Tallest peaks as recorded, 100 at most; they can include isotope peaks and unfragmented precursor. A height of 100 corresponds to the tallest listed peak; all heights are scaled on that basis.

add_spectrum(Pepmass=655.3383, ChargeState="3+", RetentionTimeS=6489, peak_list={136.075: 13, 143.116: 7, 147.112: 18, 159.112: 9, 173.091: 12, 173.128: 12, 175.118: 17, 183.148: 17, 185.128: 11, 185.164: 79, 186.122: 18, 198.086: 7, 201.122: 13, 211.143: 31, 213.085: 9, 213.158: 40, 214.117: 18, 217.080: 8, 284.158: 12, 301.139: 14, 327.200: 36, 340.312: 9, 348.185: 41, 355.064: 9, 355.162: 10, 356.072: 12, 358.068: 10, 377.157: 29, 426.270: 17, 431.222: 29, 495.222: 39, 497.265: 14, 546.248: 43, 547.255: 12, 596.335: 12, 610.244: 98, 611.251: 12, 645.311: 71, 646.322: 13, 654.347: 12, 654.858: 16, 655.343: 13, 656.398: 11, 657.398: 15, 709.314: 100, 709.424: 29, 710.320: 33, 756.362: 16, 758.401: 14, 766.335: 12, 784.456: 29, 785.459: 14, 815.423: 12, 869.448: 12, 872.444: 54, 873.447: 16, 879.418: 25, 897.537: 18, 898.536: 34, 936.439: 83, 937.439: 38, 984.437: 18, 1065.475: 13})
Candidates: {"IVNVTSLATEGGLVDM(+15.99)GGSK": "almost certain, 99%"}
Modifications: oxidation on M16
Molecular formula: C82H142N22O31S
Precursor error: -0.1 ppm
Explained intensity: 65%
Backbone bonds with an ion: 11 of 19
Protein: MAX gene-associated protein (MGA, Q8IWI9)
Protein's organism: Homo sapiens
Precursor neutral mass: 1962.993 Da
Order not fixed by the main ion series: I1-V2, T5-T9, G12-L13, G17-S19
Peak assignments: 147.112: y1+; 173.091: internal AT; 173.128: internal VT-CO; 185.128: internal LA; 185.164: a2+; 186.122: internal VN-CO; 201.122: internal VT; 213.158: b2+; 214.117: internal VN; 327.200: b3+; 348.185: y4+; 355.162: y7++; 426.270: b4+; 431.222: y5-CH4SO+; 495.222: y5+; 546.248: y6-CH4SO+; 547.255: y6-CH4SO+ isotope; 596.335: b6-H2O+; 610.244: y6+; 611.251: y6+ isotope; 709.314: y7+; 709.424: b7-H2O+; 710.320: y7+ isotope; 758.401: y8-CH4SO+; 815.423: y9-CH4SO+; 872.444: y10-CH4SO+; 873.447: y10-CH4SO+ isotope; 879.418: y9+; 936.439: y10+; 937.439: y10+ isotope; 1065.475: y11+

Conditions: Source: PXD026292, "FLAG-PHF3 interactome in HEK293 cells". Sample organism: Homo sapiens. Sample conditions: strain: HEK293T; material: cells (anti-FLAG immunoprecipitate); treatment: empty vector control; time: 48 h after transfection; extract: glycine eluate, trypsin digest. Proteolysis was carried out with trypsin. Instrument = Q Exactive; fragmentation = HCD.